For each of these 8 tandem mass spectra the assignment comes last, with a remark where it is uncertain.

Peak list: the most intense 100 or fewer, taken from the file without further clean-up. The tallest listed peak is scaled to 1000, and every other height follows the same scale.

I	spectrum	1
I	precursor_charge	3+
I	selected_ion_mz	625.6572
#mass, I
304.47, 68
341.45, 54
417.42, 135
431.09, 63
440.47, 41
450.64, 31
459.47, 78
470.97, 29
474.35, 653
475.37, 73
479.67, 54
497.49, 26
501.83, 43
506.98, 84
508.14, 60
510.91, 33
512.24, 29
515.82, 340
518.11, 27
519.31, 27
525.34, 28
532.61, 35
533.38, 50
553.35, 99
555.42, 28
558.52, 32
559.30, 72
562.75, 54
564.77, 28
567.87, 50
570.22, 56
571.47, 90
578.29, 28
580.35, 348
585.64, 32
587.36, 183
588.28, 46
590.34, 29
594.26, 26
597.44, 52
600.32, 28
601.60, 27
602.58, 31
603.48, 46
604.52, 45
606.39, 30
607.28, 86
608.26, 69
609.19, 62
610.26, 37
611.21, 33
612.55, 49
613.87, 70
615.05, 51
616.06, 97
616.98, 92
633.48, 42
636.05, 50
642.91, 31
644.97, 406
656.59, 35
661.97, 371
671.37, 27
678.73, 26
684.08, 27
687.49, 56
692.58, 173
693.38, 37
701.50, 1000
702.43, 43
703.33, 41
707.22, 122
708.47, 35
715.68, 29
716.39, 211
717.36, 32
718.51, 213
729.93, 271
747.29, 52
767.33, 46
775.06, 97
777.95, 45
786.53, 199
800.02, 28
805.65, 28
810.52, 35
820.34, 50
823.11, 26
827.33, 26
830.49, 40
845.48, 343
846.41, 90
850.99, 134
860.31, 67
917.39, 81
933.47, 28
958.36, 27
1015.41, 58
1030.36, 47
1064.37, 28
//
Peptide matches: {"RPYTN[Deamidated]NLGLEELGIER": 0.65, "RPYTNN[Deamidated]LGLEELGIER": 0.20}
Organism: Bemisia tabaci
Assigned peaks for the first candidate:
701.50 → b(12)++
474.35 → y(4)
644.97 → b(11)++
580.35 → b(10)++
845.48 → y(7)
515.82 → b(9)++
729.93 → y(13)++ or b(13)++
716.39 → y(6)
786.53 → b(14)++
587.36 → y(5)
692.58 → b(12)-H2O++
417.42 → y(3) or b(3)
850.99 → b(15)++ or y(15)-H2O++
571.47 → b(10)-H2O++
846.41 → y(7) isotope
506.98 → b(9)-H2O++
917.39 → b(8)
475.37 → y(4) isotope
747.29 → b(6)
588.28 → y(5) isotope
633.48 → b(5)
717.36 → y(6) isotope

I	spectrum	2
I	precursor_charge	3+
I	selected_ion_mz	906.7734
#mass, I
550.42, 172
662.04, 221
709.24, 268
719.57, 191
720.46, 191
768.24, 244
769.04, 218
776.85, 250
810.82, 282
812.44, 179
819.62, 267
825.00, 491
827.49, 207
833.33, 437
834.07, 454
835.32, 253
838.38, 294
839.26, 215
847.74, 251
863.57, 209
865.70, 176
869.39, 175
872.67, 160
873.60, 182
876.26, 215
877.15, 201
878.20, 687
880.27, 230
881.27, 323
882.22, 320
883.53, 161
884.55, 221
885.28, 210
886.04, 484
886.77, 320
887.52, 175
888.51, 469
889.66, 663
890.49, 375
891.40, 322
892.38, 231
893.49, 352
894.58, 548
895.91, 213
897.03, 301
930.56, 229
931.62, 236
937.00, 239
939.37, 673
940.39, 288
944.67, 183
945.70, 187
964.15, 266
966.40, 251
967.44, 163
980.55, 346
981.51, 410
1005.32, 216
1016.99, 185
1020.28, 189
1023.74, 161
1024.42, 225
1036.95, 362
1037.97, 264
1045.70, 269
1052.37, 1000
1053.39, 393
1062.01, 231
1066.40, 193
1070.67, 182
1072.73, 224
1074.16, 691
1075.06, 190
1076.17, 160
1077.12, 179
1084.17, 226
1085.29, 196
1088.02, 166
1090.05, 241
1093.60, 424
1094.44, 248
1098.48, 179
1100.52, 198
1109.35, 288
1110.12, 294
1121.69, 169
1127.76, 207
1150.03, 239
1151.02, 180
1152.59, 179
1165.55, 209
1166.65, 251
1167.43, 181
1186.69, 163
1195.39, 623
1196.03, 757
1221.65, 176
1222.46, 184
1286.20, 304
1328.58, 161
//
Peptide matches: {"GGNVGDAGGAADRVINQILTEMDGMGAK selected as M+1": 0.99}
Formula: C110H185N35O41S2
Theoretical neutral mass: 2716.2909 Da
Intensity explained: 27%
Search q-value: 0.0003
Assigned peaks:
1052.37 → y(10)
1196.03 → y(24)++
1074.16 → y(21)++
939.37 → y(9)
888.51 → y(16)++
833.33 → b(18)++
981.51 → y(18)++
1053.39 → y(10) isotope
1286.20 → b(27)++
838.38 → y(8)
940.39 → y(9) isotope
1045.70 → y(20)++
709.24 → y(7)
776.85 → b(17)++
1005.32 → b(21)++
1165.55 → y(11)
827.49 → b(11)
1016.99 → y(19)++
1070.67 → b(22)++
1098.48 → b(13)

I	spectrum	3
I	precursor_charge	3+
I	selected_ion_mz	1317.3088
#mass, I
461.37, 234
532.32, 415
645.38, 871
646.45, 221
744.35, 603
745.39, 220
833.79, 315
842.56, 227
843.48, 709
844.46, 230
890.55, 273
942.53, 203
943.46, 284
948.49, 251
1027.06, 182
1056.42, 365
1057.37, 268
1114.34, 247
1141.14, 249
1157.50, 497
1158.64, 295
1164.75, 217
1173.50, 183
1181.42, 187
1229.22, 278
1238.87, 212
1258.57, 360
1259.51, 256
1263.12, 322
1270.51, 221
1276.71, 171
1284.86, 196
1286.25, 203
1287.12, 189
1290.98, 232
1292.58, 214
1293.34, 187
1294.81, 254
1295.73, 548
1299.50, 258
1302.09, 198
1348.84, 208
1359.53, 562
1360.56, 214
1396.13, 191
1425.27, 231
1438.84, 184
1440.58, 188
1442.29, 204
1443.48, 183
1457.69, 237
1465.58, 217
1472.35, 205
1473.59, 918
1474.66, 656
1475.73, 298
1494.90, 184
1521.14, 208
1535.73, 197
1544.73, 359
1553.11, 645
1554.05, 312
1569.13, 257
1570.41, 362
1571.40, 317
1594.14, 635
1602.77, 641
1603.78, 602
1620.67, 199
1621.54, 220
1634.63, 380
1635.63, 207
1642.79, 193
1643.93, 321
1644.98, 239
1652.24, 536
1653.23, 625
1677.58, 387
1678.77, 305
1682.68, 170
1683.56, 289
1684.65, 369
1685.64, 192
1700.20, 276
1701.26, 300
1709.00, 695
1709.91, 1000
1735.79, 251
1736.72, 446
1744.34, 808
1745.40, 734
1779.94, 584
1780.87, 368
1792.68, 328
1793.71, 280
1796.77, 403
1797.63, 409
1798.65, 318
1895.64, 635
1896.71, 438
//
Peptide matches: {"NFAGHSEQENTLNQLLVEMDGFNTTTNVVVLAATNR selected as M+2": 0.95}
Formula: C168H267N49O59S
Theoretical neutral mass: 3946.9119 Da
Intensity explained: 50%
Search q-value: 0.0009
Organism: Bemisia tabaci
Assigned peaks:
1473.59 → y(14)
645.38 → y(6)
1744.34 → b(32)++
843.48 → y(8)
1709.00 → b(31)++
1553.11 → b(28)++
1602.77 → b(29)++
744.35 → y(7)
1779.94 → y(32)++ or b(33)++
1359.53 → y(13)
1652.24 → b(30)++
1157.50 → y(11)
532.32 → y(5)
1797.63 → b(16) isotope
1796.77 → b(16)
1677.58 → y(16)
1684.65 → b(15) isotope
1056.42 → y(10)
1570.41 → b(14)
1258.57 → y(12)
1792.68 → y(17)
1571.40 → b(14) isotope
1678.77 → y(16) isotope
1158.64 → y(11) isotope
1683.56 → b(15)
1793.71 → y(17) isotope
1229.22 → b(22)-H2O++
1057.37 → y(10) isotope
1259.51 → y(12) isotope
948.49 → b(17)++
1114.34 → b(10)
461.37 → y(4)
844.46 → y(8) isotope
842.56 → b(15)++
646.45 → y(6) isotope
1621.54 → y(15) isotope
745.39 → y(7) isotope
1164.75 → b(21)++
1360.56 → y(13) isotope
1286.25 → b(23)-H2O++
942.53 → y(9)
1620.67 → y(15)
1396.13 → b(25)++
1027.06 → y(19)++

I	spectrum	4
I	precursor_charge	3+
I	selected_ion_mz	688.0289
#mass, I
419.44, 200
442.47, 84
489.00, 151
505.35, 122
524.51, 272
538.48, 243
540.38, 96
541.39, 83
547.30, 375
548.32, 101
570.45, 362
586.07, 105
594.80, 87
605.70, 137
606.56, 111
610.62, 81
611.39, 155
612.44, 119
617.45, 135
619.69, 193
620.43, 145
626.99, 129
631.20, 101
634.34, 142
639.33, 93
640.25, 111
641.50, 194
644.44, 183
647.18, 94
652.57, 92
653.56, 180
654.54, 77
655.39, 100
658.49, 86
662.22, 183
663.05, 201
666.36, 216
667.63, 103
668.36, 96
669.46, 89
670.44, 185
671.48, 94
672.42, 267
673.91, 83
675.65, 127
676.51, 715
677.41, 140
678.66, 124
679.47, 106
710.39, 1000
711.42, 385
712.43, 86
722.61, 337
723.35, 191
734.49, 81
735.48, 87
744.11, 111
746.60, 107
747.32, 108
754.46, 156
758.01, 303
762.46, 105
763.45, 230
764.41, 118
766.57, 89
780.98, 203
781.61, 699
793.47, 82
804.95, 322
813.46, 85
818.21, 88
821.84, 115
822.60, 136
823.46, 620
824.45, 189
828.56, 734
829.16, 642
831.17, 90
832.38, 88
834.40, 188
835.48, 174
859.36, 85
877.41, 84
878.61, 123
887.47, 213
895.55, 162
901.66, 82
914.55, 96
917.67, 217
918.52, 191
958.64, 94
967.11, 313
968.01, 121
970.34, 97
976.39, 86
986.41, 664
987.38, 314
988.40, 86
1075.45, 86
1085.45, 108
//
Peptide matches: {"KVNYEKDVVYLYQFPR selected as M+1": 0.90}
Formula: C98H145N23O26
Theoretical neutral mass: 2060.0731 Da
Intensity explained: 33%
Organism: Bemisia tabaci
Assigned peaks:
710.39 → y(5)
676.51 → b(11)++
986.41 → y(7)
823.46 → y(6)
711.42 → y(5) isotope
547.30 → y(4)
987.38 → y(7) isotope
967.11 → y(15)++
758.01 → b(12)++
538.48 → b(9)++
917.67 → y(14)++
824.45 → y(6) isotope
895.55 → b(14)++
489.00 → b(8)++
634.34 → b(5)
505.35 → b(4)
762.46 → b(6)
548.32 → y(4) isotope
877.41 → b(7)

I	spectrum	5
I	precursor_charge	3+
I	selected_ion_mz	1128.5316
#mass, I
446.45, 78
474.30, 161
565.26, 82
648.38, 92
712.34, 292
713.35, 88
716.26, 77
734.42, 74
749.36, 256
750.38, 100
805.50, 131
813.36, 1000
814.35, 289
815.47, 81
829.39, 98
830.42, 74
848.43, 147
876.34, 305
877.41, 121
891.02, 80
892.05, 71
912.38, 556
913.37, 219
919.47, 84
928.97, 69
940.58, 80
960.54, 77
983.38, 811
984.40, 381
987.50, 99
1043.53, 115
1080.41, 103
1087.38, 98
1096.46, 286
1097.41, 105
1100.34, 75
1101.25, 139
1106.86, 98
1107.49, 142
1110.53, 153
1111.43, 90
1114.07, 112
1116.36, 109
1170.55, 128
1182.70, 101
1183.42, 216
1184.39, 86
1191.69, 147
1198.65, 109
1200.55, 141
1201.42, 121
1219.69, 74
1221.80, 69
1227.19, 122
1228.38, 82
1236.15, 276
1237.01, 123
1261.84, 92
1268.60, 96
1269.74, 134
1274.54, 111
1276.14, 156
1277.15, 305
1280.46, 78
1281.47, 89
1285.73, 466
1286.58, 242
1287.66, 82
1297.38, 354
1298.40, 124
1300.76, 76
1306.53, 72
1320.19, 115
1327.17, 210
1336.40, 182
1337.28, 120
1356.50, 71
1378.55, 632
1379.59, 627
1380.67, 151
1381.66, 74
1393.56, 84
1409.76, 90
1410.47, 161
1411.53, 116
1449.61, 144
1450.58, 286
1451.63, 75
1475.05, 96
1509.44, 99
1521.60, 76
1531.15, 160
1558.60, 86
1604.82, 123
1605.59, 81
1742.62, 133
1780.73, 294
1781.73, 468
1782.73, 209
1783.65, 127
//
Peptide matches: {"EKMDLIDLEDDQIDAEVLNSLAVTM[Oxidation]ENFR selected as M+1": 0.90}
Formula: C143H232N36O54S2
Theoretical neutral mass: 3381.5956 Da
Intensity explained: 45%
Assigned peaks:
813.36 → y(6)
983.38 → y(8)
912.38 → y(7)
1285.73 → b(23)++
984.40 → y(8) isotope
1297.38 → y(11)
712.34 → y(5) or b(6)-H2O
814.35 → y(6) isotope
1096.46 → y(9)
1236.15 → b(22)++
913.37 → y(7) isotope
1183.42 → y(10)
1327.17 → y(23)++ or b(24)-H2O++
1336.40 → b(24)++
1410.47 → y(12)
1531.15 → b(27)++
1191.69 → b(21)-H2O++
1200.55 → b(21)++
1269.74 → y(22)++
1298.40 → y(11) isotope
1604.82 → b(28)++
1227.19 → b(22)-H2O++
1411.53 → y(12) isotope
1043.53 → b(18)++
1097.41 → y(9) isotope
1087.38 → b(9)
1409.76 → b(25)++
1184.39 → y(10) isotope
1558.60 → b(13)
1393.56 → y(12)-NH3
565.26 → y(4)
1280.46 → y(11)-NH3
960.54 → y(17)-H2O++
1100.34 → b(19)++

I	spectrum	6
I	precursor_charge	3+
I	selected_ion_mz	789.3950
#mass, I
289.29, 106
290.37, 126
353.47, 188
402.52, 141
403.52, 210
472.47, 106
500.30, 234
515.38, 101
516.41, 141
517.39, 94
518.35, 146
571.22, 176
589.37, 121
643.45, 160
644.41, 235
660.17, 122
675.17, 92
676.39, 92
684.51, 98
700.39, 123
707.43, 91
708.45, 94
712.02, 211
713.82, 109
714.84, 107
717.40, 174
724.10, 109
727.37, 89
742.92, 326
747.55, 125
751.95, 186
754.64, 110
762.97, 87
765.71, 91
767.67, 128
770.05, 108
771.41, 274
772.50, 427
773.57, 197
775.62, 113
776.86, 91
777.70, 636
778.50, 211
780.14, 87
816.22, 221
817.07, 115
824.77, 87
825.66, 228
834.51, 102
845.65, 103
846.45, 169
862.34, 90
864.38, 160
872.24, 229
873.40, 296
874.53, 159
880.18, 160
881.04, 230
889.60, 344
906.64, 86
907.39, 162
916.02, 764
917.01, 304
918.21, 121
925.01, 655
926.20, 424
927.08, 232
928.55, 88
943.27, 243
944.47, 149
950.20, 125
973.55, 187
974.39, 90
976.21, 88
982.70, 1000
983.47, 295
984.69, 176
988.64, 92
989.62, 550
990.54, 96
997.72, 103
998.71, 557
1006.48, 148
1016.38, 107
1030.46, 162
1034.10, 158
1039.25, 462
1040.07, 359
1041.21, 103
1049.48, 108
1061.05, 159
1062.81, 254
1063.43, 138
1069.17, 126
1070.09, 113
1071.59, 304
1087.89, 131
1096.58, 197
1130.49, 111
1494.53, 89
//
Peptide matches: {"EVAAFAQFGSDLDAATQ[Deamidated]QLLNR": 0.60, "EVAAFAQFGSDLDAATQQLLN[Deamidated]R": 0.20, "EVAAFAQFGSDLDAATQQ[Deamidated]LLNR": 0.15}
Organism: Bemisia tabaci
Assigned peaks for the first candidate:
982.70 → b(19)++
925.01 → y(17)++
998.71 → y(18)++
989.62 → y(18)-H2O++
1039.25 → b(20)++
772.50 → y(6)
889.60 → y(16)++
873.40 → y(7)
500.30 → b(5)-H2O
825.66 → y(15)++
712.02 → b(14)++
773.57 → y(6) isotope
1096.58 → b(21)++
751.95 → y(14)++
571.22 → b(6)-H2O
717.40 → b(7)
846.45 → b(8)-H2O
643.45 → y(5)
864.38 → b(8)
874.53 → y(7) isotope
1034.10 → y(19)++
518.35 → b(5)
747.55 → b(15)++
589.37 → b(6)
1130.49 → y(10)
289.29 → y(2)
515.38 → y(4)
862.34 → b(17)++

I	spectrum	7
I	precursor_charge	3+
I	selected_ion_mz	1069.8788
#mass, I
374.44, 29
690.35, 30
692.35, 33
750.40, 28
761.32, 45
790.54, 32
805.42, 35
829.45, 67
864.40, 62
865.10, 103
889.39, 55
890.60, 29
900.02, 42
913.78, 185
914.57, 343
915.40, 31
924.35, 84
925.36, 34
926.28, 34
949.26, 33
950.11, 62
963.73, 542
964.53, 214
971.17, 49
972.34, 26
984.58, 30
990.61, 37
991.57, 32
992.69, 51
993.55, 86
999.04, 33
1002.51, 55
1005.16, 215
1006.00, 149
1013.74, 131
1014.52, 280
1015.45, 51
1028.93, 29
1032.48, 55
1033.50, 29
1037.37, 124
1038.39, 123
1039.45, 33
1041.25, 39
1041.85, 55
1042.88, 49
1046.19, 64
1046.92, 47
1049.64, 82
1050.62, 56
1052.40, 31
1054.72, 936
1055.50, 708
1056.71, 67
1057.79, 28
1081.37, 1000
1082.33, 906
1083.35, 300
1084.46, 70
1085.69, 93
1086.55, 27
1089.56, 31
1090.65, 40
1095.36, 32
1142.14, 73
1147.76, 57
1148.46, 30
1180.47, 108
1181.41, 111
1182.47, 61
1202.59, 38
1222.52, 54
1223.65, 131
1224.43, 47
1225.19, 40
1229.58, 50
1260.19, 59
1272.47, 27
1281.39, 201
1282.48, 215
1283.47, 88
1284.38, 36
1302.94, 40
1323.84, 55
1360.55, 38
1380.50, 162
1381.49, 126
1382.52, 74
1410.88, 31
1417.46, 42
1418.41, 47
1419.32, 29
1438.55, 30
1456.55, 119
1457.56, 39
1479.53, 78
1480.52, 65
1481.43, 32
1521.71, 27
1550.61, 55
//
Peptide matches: {"MKETAEAYLGKPVTHAVVTVPAYFNDAQR selected as M+1": 0.30}
Assigned peaks:
1081.37 → y(9)
1054.72 → b(20)-H2O++
963.73 → b(18)++
1014.52 → b(19)++
1005.16 → b(19)-H2O++
1281.39 → y(11)
913.78 → b(17)++
1380.50 → y(12)
1223.65 → y(22)++
1381.49 → y(12) isotope
1037.37 → b(9)
1180.47 → y(10)
1085.69 → y(20)++
924.35 → b(8)
1142.14 → y(21)++
864.40 → b(16)++
1550.61 → y(14)
1222.52 → b(11)
761.32 → b(7)
925.36 → b(8) isotope
690.35 → b(6)

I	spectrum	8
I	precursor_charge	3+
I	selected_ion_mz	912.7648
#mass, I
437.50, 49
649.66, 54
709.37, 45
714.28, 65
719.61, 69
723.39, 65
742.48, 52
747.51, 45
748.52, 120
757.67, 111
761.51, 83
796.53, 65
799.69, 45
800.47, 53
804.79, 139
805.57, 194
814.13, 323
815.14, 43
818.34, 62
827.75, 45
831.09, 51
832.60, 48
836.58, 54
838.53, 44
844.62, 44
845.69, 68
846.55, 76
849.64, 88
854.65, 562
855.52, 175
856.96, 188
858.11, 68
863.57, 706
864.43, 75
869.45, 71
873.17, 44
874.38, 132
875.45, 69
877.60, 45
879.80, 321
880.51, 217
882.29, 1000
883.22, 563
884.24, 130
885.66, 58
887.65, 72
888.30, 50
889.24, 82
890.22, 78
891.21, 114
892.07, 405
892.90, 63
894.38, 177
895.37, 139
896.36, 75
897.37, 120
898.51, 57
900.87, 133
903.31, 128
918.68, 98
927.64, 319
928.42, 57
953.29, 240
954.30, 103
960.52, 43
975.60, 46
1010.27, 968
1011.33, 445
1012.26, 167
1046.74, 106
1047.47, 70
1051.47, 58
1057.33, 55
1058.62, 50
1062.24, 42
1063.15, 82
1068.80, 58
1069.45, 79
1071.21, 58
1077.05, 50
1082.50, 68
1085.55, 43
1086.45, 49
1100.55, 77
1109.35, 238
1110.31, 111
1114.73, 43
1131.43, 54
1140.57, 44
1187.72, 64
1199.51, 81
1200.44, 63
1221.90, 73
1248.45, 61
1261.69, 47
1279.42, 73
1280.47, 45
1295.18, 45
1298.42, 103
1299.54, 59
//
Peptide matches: {"NVGSLDKNDQQVGTGLVGAPAC[Methylthio]GDVM[Oxidation]K selected as M+1": 0.95}
Formula: C111H187N33O41S3
Theoretical neutral mass: 2734.2724 Da
Intensity explained: 50%
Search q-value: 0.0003
Organism: Bemisia tabaci
Assigned peaks:
882.29 → y(8)
1010.27 → y(10)
863.57 → b(17)++
883.22 → y(8) isotope
854.65 → b(17)-H2O++
892.07 → b(18)++
814.13 → b(16)++
927.64 → b(19)++
953.29 → y(9)
1109.35 → y(11)
804.79 → b(16)-H2O++
874.38 → y(26)+++
748.52 → b(15)-H2O++
897.37 → y(18)++
1110.31 → y(11) isotope
757.67 → b(15)++
1298.42 → b(12)
1199.51 → b(11)
1279.42 → y(13)
1200.44 → b(11) isotope
1299.54 → b(12) isotope

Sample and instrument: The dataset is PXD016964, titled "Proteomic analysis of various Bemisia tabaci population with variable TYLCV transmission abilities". The biological material was derived from Bemisia tabaci. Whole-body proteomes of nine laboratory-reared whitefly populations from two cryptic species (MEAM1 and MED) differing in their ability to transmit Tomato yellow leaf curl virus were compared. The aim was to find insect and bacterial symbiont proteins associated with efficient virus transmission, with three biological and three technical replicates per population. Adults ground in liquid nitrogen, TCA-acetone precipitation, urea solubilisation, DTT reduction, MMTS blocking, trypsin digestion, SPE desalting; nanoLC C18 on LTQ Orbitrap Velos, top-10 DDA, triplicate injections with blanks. The sample: material: whole adult insects; medium: cotton seedlings. Proteolysis was carried out with trypsin. Run on LTQ Orbitrap Velos. The fragment scans are low resolution (about ±0.5 m/z).